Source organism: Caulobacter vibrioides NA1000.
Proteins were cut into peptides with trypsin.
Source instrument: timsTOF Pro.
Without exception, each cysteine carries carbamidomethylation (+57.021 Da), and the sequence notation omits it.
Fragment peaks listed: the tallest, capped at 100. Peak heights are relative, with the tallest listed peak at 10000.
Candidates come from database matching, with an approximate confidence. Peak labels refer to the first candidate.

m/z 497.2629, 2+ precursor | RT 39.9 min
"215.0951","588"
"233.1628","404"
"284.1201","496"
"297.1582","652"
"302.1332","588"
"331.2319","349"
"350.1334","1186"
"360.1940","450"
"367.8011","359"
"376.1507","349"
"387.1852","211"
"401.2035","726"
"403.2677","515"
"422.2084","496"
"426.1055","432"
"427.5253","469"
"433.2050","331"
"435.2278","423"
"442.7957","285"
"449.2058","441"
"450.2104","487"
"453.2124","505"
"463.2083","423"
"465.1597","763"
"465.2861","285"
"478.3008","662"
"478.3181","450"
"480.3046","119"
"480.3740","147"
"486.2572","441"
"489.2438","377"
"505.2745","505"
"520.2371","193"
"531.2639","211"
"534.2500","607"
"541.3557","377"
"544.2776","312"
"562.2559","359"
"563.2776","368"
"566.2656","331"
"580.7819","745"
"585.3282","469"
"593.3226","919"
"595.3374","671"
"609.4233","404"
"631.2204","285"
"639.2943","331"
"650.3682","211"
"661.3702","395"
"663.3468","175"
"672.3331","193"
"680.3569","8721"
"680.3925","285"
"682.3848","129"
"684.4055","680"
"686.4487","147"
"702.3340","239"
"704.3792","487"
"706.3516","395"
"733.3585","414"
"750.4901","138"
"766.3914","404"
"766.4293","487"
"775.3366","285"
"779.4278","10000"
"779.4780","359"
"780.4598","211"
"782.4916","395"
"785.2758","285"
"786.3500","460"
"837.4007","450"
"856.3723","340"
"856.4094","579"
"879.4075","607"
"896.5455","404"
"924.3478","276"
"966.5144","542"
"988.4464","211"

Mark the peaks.
331.2319 y3; 478.3008 y4; 593.3226 y5; 680.3569 y6; 779.4278 y7; 401.2035 b4; 284.1201 int(VSD-H2O); 302.1332 int(VSD); 350.1334 int(SDF)

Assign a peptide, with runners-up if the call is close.
DVVSDFLAK
ID confidence: 99%
Next best: -

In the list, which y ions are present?
y3, y4, y5, y6 and y7.